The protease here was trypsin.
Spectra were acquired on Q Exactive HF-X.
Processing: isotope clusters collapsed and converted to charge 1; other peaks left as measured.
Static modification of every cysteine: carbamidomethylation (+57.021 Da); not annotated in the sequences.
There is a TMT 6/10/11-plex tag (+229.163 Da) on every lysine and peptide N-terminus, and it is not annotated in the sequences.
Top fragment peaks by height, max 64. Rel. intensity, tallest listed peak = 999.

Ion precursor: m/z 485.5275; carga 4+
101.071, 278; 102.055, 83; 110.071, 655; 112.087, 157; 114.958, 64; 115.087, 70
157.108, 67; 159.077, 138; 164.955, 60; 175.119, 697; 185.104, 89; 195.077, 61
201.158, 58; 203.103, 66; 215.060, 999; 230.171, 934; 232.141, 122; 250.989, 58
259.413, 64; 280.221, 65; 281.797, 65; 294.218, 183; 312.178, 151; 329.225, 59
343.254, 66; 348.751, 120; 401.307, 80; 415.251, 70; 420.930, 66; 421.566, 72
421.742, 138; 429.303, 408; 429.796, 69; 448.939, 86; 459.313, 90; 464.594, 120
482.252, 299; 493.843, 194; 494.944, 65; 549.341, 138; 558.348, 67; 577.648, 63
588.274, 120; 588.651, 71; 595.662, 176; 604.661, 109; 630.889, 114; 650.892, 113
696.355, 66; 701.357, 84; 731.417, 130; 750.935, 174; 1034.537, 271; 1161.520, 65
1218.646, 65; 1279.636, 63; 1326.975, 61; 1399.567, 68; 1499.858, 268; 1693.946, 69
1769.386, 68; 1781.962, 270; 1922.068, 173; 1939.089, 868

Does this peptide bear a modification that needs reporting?
No, none.

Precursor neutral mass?
Subtract 1.00728 from the m/z and multiply the result by 4: 1938.081 Da.

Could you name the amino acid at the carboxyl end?
Arginine, R.

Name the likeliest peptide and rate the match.
KLREEEQQQHR
Posterior probability: 98%

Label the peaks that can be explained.
101.071: imm(Q), 102.055: imm(E), 110.071: imm(H), 112.087: imm(R-17), 157.108: y1-18, 175.119: y1, 230.171: whole tag, 294.218: b1^2, 312.178: y2, 329.225: b4^3, 415.251: b6^3, 549.341: b5-17^2, 696.355: y5, 1499.858: b8, 1939.089: precursor